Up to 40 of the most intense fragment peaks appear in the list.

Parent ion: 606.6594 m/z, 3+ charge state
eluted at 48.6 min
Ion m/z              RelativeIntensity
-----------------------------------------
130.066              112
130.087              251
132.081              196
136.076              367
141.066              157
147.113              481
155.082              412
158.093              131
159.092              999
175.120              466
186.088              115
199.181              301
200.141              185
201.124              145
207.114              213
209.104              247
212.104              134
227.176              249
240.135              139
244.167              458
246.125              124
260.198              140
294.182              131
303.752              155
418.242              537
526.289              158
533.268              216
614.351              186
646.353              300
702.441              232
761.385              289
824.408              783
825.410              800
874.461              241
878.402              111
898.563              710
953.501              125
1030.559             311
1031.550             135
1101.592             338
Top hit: LGPGSPAHAGVLDLDGVSR
Probability: 0.90
PTMs: none; Elemental formula: C78H128N24O26; Calculated mass: 1816.9432 Da; Precursor error: +7.3 ppm; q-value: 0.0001; Taxon: Equus caballus; Precursor neutral mass: 1816.956 Da; Order not shown by the fragments: L1-H8, G10-V11, G16-S18
Fragment ions:
158.09	y1-NH3
175.12	y1
212.10	GPG internal
418.24	y4
533.27	y5
646.35	y6
761.39	y7
874.46	y8
1030.56	y10
1101.59	y11

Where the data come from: The sample originates from Equus caballus. Recorded for this sample: material: dental pulp of cheek tooth; extract: guanidine hydrochloride extract. Digestion enzyme: trypsin. The instrument used was Q Exactive HF.